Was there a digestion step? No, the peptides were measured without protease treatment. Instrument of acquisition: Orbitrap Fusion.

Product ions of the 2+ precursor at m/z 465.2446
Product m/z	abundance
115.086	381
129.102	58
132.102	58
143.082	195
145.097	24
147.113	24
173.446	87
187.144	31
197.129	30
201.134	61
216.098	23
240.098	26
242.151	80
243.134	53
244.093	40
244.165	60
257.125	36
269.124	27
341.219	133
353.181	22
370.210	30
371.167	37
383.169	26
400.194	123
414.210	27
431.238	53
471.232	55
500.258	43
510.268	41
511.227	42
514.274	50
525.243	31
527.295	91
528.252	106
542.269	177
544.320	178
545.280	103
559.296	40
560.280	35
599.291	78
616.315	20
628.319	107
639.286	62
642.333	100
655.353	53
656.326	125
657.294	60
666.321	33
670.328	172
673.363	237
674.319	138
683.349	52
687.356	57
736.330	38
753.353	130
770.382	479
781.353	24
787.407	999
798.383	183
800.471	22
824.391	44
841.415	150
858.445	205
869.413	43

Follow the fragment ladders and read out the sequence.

The precursor sits at m/z 465.2446 with charge 2+, so the neutral mass is 928.475 Da.

y series from the C-terminal end, starting value H2O + H+ (19.018):
y1 132.102: +113.084 = L/I
y ion 544.320: +412.218 = a stretch of undetermined residues
y ion 673.363: +129.043 = E
y ion 787.407: +114.044 = N
y ion 858.445: +71.038 = A
The whole peptide (MH+) lies 71.04 above the last y ion, matching A

With a proton (1.007) as the starting point, the b ladder from the N-terminus reads:
b2 143.082: +142.075 = possibly A + A
b3 257.125: +114.043 = N
b5 542.269: +285.144 = possibly E + R, or V + W
b6 670.328: +128.059 = Q
b7 798.383: +128.055 = Q
The last b ion falls 113.09 short of MH+ minus water, which corresponds to L/I

b 542.269 plus y 544.320 differs from the neutral mass plus two protons by 156.10 = R

Answer: the peptide is AANERQQL, with calculated mass 928.473 Da. The mass differences alone cannot distinguish L from I.

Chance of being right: 0.99
Fragment ions: 115.086 a2 | 132.102 y1 | 143.082 b2 | 216.098 internal NE-28 | 240.098 b3-17 | 242.151 y2-18 | 243.134 y2-17 | 244.093 internal NE | 257.125 b3 | 370.210 y3-18 | 400.194 internal NER | 414.210 internal ERQ | 471.232 internal ANER | 514.274 a5 | 525.243 b5-17 | 527.295 y4-17 | 528.252 internal NERQ | 542.269 b5 | 544.320 y4 | 642.333 a6 | 655.353 y5-18 | 670.328 b6 | 673.363 y5 | 770.382 y6-17 | 781.353 b7-17 | 787.407 y6 | 798.383 b7 | 841.415 y7-17 | 858.445 y7